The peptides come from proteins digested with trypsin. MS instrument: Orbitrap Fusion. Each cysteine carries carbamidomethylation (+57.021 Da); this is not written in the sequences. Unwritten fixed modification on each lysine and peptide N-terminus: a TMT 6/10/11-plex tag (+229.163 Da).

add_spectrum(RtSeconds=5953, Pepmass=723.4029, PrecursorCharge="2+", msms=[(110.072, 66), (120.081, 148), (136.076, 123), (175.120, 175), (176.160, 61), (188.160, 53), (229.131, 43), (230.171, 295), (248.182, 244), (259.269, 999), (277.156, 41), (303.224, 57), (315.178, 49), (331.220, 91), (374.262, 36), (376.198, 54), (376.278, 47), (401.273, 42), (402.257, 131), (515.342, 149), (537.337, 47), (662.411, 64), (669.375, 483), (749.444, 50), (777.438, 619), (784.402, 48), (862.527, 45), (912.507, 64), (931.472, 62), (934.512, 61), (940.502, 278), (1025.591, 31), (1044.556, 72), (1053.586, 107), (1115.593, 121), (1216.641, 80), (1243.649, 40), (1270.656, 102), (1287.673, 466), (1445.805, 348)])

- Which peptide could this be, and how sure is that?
  - TALFN[Deamidated]YLFAR: 99%

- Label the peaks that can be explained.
  - imm F, 120.081
- imm Y, 136.076
- y1, 175.120
- y2-NH3, 229.131
- intact tag, 230.171
- YL internal, 277.156
- a1, 303.224
- b1, 331.220
- a2, 374.262
- y3-NH3, 376.198
- b2, 402.257
- b3, 515.342
- b4, 662.411
- y5, 669.375
- a5, 749.444
- b5, 777.438
- y6, 784.402
- a6, 912.507
- y7, 931.472
- b6, 940.502
- a7, 1025.591
- y8, 1044.556
- b7, 1053.586
- y9, 1115.593
- parent, 1445.805